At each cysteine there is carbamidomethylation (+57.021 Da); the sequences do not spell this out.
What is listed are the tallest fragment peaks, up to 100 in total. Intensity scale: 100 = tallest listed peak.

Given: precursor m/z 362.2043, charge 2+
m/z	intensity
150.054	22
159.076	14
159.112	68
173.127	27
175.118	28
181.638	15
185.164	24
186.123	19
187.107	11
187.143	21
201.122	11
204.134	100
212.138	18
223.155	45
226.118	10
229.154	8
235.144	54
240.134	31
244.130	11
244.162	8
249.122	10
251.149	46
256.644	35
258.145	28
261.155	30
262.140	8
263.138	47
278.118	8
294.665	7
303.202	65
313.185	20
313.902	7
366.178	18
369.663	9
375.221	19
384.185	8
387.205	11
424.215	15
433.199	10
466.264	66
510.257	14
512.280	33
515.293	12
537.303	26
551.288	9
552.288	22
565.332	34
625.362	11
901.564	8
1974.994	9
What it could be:
1. GTVYVGK (confidence 0.90)
Intensity explained: 31%
Cleavages seen: 4 of 6
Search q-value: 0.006
Species: Saccharomyces cerevisiae
Order taken from the database: G1-T2, G6-K7
Interpreted peaks: 204.134 = y2, 466.264 = y4, 303.202 = y3, 565.332 = y5, 240.134 = b3-H2O, 258.145 = b3, 186.123 = y2-H2O, 159.076 = b2, 187.107 = y2-NH3

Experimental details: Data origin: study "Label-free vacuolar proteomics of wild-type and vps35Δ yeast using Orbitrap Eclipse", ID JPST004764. organism=Saccharomyces cerevisiae. The study asks which proteins, especially retromer cargoes, accumulate in the vacuole when the retromer subunit Vps35 is missing. Vacuoles were isolated from wild-type and vps35 deletion budding yeast grown to stationary phase and compared by label-free proteomics. The proteins were cleaved with trypsin. For these measurements the instrument was Orbitrap Eclipse and fragmentation was done by HCD.